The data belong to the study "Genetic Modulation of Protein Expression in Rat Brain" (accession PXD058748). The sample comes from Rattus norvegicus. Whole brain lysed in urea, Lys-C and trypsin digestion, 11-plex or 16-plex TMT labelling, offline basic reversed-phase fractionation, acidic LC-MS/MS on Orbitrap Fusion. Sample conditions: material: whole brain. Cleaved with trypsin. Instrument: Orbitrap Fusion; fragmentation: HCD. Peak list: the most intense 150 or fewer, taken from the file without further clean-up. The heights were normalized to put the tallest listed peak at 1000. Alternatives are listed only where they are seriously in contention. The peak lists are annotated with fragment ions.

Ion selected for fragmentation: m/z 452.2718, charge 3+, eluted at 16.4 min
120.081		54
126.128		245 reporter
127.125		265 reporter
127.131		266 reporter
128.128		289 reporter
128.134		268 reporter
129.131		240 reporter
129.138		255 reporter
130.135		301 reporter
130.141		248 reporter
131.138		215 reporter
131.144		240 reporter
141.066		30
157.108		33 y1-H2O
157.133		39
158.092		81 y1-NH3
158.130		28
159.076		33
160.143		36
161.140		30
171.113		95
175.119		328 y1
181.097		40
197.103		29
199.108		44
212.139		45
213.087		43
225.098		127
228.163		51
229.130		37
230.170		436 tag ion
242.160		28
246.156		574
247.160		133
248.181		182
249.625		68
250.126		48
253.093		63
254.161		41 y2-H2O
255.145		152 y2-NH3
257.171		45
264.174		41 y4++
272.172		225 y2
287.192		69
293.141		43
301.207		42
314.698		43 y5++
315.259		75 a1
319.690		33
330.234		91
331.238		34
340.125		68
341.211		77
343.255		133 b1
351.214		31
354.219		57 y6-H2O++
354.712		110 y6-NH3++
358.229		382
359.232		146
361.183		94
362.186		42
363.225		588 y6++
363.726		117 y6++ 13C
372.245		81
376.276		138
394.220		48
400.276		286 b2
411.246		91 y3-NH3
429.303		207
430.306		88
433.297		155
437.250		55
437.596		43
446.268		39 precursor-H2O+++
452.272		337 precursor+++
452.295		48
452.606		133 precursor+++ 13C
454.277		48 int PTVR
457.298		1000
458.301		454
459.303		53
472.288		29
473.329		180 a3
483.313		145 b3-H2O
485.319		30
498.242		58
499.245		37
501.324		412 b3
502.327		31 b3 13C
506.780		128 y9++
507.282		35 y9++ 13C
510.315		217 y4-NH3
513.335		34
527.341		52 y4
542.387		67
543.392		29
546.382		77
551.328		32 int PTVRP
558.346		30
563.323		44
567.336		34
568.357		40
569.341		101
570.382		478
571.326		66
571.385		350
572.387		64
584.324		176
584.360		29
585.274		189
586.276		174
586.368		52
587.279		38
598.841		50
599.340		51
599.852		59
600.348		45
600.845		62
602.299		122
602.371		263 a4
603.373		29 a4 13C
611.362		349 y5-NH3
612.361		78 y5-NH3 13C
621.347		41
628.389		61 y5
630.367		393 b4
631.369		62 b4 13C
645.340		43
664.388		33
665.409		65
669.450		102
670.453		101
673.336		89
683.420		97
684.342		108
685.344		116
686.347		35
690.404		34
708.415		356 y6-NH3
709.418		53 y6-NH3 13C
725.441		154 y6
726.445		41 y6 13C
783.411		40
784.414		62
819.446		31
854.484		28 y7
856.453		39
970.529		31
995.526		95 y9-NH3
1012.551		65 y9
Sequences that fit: {"(tmt)-LGTEPTVRPR": "high"}
Mods: a TMT 6/10/11-plex tag on the N-terminus | Elemental formula: C56[13C]4H104N17[15N]O17 | Theoretical neutral mass: 1353.7931 Da | Intensity explained: 51% | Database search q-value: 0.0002